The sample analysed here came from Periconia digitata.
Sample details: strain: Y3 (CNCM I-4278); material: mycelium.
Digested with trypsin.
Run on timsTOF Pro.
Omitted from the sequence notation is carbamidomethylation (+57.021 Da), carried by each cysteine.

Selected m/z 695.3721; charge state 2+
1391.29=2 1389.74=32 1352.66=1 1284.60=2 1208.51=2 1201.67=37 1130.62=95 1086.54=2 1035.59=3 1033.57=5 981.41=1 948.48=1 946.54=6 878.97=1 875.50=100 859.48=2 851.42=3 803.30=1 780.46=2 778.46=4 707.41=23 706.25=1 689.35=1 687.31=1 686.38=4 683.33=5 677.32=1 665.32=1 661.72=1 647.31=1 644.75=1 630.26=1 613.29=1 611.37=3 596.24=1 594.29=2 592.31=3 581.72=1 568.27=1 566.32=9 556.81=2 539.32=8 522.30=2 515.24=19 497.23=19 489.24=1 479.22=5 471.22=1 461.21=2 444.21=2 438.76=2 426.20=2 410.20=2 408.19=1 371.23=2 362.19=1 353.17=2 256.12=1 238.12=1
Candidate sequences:
* STAPSAPAPAPAPVR (confident, 99%)
Modifications: none
Calculated monoisotopic mass: 1388.7412 Da
Intensity explained: 84%
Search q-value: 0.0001
Termini: one end was not made by the enzyme
Residues the ladder does not order: S1-T2, P9-A10, P13-R15
Peaks accounted for:
| m/z | ion |
|---|---|
| 875.50 | y9 |
| 1130.62 | y12 |
| 1201.67 | y13 |
| 1389.74 | prec |
| 707.41 | y7 |
| 515.24 | b6 |
| 497.23 | b6-H2O |
| 539.32 | y5 |
| 946.54 | y10 |
| 683.33 | b8 |
| 1033.57 | y11 |
| 778.46 | y8 |
| 686.38 | prec-H2O++ |
| 851.42 | b10 |
| 426.20 | b5-H2O |
| 371.23 | y3 |
| 444.21 | b5 |
| 522.30 | y5-NH3 |
| 556.81 | y12-H2O++ |
| 594.29 | b7-H2O |
| 948.48 | b11 |
| 665.32 | b8-H2O |